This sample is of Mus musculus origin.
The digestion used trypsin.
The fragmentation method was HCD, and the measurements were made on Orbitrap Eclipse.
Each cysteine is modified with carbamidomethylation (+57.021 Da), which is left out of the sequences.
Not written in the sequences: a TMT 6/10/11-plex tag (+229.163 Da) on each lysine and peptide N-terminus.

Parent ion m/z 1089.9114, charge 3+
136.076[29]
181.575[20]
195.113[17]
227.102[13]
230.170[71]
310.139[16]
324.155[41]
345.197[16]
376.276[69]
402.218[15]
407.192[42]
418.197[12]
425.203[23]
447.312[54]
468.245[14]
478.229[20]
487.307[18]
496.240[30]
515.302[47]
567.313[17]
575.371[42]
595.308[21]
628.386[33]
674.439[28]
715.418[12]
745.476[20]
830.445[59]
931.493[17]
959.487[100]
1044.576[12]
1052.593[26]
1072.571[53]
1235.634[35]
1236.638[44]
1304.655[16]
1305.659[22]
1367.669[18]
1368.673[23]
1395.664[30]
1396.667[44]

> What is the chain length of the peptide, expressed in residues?
The peptide has 26 residues.

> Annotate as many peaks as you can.
376.276 [y1], 447.312 [y2], 575.371 [y3], 674.439 [y4], 745.476 [y5], 1052.593 [y8], 345.197 [b1], 402.218 [b2], 515.302 [b3], 628.386 [b4], 715.418 [b5], 830.445 [b6], 959.487 [b7], 1072.571 [b8], 1235.634 [b9], 1395.664 [b10], 487.307 [a3], 931.493 [a7], 1044.576 [a8], 1367.669 [a10], 195.113 [internal PP], 227.102 [internal PE], 324.155 [internal PPE], 425.203 [internal PPET], 496.240 [internal PPETA], 595.308 [internal PPETAV], 136.076 [imm(Y)], 230.170 [tag ion], 1236.638 [b9 13C], 1368.673 [a10 13C], 1396.667 [b10 13C]

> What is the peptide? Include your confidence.
DGILSDEIYCPPETAVLLGSYAVQAK (confidence 99%)

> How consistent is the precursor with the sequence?
The deviation from the calculated m/z of 1089.9123 is -0.8 ppm.

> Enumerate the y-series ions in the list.
y1, y2, y3, y4, y5 and y8.

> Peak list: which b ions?
b1, b2, b3, b4, b5, b6, b7, b8, b9 and b10.

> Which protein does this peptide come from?
Ezrin (Ezr, P26040), residues 108 to 133.